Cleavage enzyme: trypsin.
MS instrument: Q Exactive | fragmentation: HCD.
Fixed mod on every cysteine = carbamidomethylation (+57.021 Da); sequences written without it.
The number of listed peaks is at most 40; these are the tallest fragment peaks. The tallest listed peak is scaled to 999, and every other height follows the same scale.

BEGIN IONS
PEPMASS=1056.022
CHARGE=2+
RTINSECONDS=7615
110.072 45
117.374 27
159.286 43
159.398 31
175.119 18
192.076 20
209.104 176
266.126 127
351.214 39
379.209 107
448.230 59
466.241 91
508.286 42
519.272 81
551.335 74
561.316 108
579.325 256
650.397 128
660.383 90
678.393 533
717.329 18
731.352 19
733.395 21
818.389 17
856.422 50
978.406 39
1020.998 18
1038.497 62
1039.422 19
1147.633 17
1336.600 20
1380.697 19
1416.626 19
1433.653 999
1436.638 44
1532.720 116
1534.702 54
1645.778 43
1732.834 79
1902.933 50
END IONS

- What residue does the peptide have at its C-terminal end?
  Arginine, i.e. R.

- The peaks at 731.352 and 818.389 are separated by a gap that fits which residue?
  Subtraction gives 87.037, which matches the residue mass of serine (S) (87.032).

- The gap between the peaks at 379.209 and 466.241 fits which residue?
  The observed gap, 87.032, agrees with the residue mass of serine (S), 87.032.

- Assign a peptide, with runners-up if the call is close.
  AHGLSLVPSTGICSPDMVNR
Confidence: high, 99%

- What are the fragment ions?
  y1 (175.119), y4 (519.272), y6 (731.352), y7 (818.389), y8 (978.406), y12 (1336.600), y13 (1433.653), y13^2 (717.329), y14 (1532.720), y16 (1732.834), y18 (1902.933), b2 (209.104), b3 (266.126), b4 (379.209), b5 (466.241), b6 (579.325), b7 (678.393), b14 (1380.697), y13-NH3 (1416.626), b5-H2O (448.230), b6-H2O (561.316), b7-H2O (660.383), a4 (351.214), a7 (650.397), imm(H) (110.072)

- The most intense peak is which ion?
  m/z 1433.653 is due to y13, that is, the last 13 residues (PSTGICSPDMVNR), charge 1+.

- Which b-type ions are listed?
  b2, b3, b4, b5, b6, b7 and b14.